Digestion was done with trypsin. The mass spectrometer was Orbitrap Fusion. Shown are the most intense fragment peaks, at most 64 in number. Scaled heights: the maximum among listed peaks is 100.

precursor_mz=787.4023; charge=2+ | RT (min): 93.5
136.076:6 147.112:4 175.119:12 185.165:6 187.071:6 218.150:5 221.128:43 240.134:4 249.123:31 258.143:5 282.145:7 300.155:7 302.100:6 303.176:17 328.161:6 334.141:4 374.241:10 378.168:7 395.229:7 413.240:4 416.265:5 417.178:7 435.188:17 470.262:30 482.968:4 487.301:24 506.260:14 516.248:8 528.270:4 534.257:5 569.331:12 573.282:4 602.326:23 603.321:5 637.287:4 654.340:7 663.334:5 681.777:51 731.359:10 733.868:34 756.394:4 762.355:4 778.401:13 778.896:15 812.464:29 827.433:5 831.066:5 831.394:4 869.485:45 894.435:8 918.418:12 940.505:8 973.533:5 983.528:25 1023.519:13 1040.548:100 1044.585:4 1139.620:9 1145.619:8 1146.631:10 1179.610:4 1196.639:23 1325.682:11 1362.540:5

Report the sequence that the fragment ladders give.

For precursor m/z 787.4023 and charge 2+: neutral mass 1572.790 Da.

Stepping through the y ions from the C-terminus, beginning from water plus a proton (19.018):
y1 175.119: +156.101 = R
y2 303.176: +128.057 = Q
y3 416.265: +113.089 = L/I
y4 487.301: +71.036 = A
y5 602.326: +115.025 = D
y7 812.464: +210.138 = perhaps L/I + P (order unknown)
y8 869.485: +57.021 = G
y9 983.528: +114.043 = N
y10 1040.548: +57.020 = G
y11 1139.620: +99.072 = V
y12 1196.639: +57.019 = G
y13 1325.682: +129.043 = E
Last y ion to MH+: 248.12 = perhaps F + T (order unknown)

b series, N-terminal residue first, counted from a proton (1.007):
b2 249.123: +248.116 = perhaps F + T (order unknown)
b3 378.168: +129.045 = E
b4 435.188: +57.020 = G
b5 534.257: +99.069 = V

From these steps alone: <gap 248.116>EGVGNG<gap 210.138>DALQR. Read L as L or I.

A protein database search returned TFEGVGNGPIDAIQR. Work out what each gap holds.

- TF: calculated 248.116, observed 248.116
- PI: calculated 210.137, observed 210.138
Total: 1572.790 Da calculated, 1572.790 Da from the precursor.

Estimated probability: 0.99
Interpreted peaks: 175.119: y(1) | 187.071: internal-EG | 221.128: a(2) | 249.123: b(2) | 300.155: internal-IDA | 303.176: y(2) | 328.161: internal-GVGN | 334.141: internal-FEG | 378.168: b(3) | 413.240: internal-IDAI | 416.265: y(3) | 417.178: b(4)-H2O | 435.188: b(4) | 487.301: y(4) | 506.260: a(5) | 516.248: b(5)-H2O | 534.257: b(5) | 602.326: y(5) | 654.340: y(13)-H2O^2+ | 778.401: parent-H2O^2+ | 778.896: parent-NH3^2+ | 812.464: y(7) | 869.485: y(8) | 983.528: y(9) | 1023.519: y(10)-NH3 | 1040.548: y(10) | 1139.620: y(11) | 1179.610: y(12)-NH3 | 1196.639: y(12) | 1325.682: y(13)